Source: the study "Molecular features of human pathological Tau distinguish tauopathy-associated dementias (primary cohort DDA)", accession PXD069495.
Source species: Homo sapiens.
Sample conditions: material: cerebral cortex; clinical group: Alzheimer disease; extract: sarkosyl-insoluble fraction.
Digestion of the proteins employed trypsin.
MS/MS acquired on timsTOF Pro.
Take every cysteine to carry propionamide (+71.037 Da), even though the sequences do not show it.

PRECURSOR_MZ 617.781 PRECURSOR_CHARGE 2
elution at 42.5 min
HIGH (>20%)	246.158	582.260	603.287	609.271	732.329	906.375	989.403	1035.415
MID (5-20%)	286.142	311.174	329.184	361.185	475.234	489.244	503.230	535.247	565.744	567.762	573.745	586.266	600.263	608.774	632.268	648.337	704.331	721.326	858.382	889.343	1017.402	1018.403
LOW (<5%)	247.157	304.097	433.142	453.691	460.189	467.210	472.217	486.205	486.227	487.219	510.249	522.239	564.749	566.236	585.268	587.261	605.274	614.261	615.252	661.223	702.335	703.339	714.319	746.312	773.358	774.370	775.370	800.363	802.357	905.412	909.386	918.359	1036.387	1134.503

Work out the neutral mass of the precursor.
1233.547 Da, calculated as (m/z − 1.00728) × 2.

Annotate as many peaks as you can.
y2 = 246.16, y3 = 361.19, y4 = 489.24, y5 = 603.29, y6 = 732.33, y7 = 906.38, y7 2+ = 453.69, y8 = 1035.42, y9 2+ = 582.26, b3 = 329.18, b4 = 503.23, b5 = 632.27, b6 = 746.31, b8 = 989.40, y4-NH3 = 472.22, y5-H2O = 585.27, y5-NH3 = 586.27, y6-H2O = 714.32, y7-NH3 = 889.34, y8-H2O = 1017.40, y8-NH3 = 1018.40, y9-NH3 2+ = 573.75, b3-H2O = 311.17, b4-NH3 = 486.21, b5-H2O = 614.26, b5-NH3 = 615.25, a4 = 475.23, parent-H2O 2+ = 608.77, parent-NH3 2+ = 609.27, internal EC = 304.10, internal ECE = 433.14

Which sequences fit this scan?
{"AKECENQDAR": "confident"}

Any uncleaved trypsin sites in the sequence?
1, located after K2.